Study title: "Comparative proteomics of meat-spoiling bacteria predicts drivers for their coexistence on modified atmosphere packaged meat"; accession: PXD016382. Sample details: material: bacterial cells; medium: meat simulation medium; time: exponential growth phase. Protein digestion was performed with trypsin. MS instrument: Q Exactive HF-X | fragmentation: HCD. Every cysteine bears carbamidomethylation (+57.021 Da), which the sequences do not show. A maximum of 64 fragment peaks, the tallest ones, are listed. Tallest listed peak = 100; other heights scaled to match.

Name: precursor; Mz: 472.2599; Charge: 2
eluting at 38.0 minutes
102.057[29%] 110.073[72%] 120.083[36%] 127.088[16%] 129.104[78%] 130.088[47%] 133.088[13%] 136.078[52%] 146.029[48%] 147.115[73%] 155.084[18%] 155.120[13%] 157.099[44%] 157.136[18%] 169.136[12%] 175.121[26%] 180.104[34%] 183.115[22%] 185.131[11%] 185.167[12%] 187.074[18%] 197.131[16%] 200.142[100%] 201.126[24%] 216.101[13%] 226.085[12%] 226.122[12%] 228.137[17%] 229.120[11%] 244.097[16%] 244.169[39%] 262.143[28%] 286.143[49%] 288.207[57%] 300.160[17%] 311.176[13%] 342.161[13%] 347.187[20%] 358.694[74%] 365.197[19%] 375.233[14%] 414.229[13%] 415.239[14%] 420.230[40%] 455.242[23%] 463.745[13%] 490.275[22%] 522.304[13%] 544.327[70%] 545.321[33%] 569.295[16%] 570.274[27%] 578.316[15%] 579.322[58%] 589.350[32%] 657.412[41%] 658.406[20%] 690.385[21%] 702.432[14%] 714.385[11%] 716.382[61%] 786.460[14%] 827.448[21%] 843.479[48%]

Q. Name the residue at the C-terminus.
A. Lysine (K)

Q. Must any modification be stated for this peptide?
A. No, none.

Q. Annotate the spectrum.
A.
- 147.115: y1+ +K
- 262.143: y2+ +D
- 522.304: y4+ +FL
- 579.322: y5+ +G
- 716.382: y6+ +H
- 358.694: y6++
- 415.239: y7++ +L
- 228.137: b2+ +NL
- 365.197: b3+ +H
- 569.295: b5+ +GF
- 129.104: y1-H2O+
- 130.088: y1-NH3+
- 347.187: b3-H2O+
- 200.142: a2+
- 463.745: parent-NH3++
- 342.161: HGF internal
- 110.073: imm. H
- 120.083: imm. F

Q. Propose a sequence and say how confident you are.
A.
1) NLHGFLDK (prob. 99%)
Probably mixed in: VGELAANIR, 2+, precursor 471.78. Ions: b2+ 157.099, y1+ 175.121, b3+ 286.143, y2+ 288.207, y5+ 544.327, y6+ 657.412, y7+ 786.460, y8+ 843.479